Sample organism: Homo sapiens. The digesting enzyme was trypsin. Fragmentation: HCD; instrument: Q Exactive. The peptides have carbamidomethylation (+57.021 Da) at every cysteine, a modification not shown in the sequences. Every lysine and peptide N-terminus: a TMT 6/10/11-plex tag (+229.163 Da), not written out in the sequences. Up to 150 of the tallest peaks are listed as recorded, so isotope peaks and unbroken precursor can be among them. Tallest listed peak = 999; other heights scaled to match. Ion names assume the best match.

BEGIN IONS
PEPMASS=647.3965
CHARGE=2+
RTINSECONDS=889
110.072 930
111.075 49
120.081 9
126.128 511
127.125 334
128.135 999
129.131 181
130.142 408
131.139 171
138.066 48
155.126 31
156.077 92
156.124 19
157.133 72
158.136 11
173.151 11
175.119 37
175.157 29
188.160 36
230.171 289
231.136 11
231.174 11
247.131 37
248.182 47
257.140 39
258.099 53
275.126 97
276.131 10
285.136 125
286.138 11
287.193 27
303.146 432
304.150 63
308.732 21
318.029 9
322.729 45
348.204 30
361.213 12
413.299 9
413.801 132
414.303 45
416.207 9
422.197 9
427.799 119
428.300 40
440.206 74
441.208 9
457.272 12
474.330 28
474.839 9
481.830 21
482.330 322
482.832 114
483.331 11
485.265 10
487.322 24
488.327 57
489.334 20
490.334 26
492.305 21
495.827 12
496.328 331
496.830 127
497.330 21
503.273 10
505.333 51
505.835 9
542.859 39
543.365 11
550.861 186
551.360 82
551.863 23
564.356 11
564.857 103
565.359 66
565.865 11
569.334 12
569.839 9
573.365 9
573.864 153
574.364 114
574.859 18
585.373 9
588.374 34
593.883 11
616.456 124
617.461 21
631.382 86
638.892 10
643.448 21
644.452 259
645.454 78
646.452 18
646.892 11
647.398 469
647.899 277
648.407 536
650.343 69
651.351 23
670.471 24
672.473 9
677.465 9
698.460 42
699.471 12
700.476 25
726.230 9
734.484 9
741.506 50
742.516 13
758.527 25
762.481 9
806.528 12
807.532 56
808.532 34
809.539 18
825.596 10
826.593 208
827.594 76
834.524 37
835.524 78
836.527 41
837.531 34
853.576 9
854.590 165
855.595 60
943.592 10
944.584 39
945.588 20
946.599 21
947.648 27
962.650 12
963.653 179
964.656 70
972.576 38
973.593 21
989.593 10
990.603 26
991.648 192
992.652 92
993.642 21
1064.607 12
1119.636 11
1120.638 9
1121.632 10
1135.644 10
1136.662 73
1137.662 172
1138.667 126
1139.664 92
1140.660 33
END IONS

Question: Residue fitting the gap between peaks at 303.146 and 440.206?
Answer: A difference of 137.060 is observed; it matches histidine (H), residue mass 137.059.

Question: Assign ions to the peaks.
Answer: 303.146 y2; 440.206 y3; 650.343 y5; 287.193 b1; 644.452 b2; 741.506 b3; 854.590 b4; 427.799 b4(2+); 991.648 b5; 496.328 b5(2+); 564.857 b6(2+); 285.136 y2-H2O; 422.197 y3-H2O; 487.322 b5-H2O(2+); 616.456 a2; 826.593 a4; 963.653 a5; 647.398 prec(2+); 247.131 internal-HH-CO; 275.126 internal-HH; 348.204 internal-PIH; 485.265 internal-PIHH; 110.072 imm(H); 120.081 imm(F); 230.171 tag ion; 126.128 tag reporter; 127.125 tag reporter; 128.135 tag reporter; 129.131 tag reporter; 130.142 tag reporter; 131.139 tag reporter; 111.075 imm(H) isotope; 231.174 tag ion isotope; 276.131 internal-HH isotope; 286.138 y2-H2O isotope; 304.150 y2 isotope; 428.300 b4(2+) isotope; 441.208 y3 isotope; 496.830 b5(2+) isotope; 497.330 b5(2+) 2nd isotope; 565.359 b6(2+) isotope; 565.865 b6(2+) 2nd isotope; 617.461 a2 isotope; 645.454 b2 isotope; 646.452 b2 2nd isotope; 647.899 prec(2+) isotope; 651.351 y5 isotope; 827.594 a4 isotope; 855.595 b4 isotope; 964.656 a5 isotope; 992.652 b5 isotope

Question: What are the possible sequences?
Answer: GKPIHHF, probability 0.95

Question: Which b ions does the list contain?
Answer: b1, b2, b3, b4, b5 and b6.

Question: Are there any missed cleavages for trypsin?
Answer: Zero missed sites.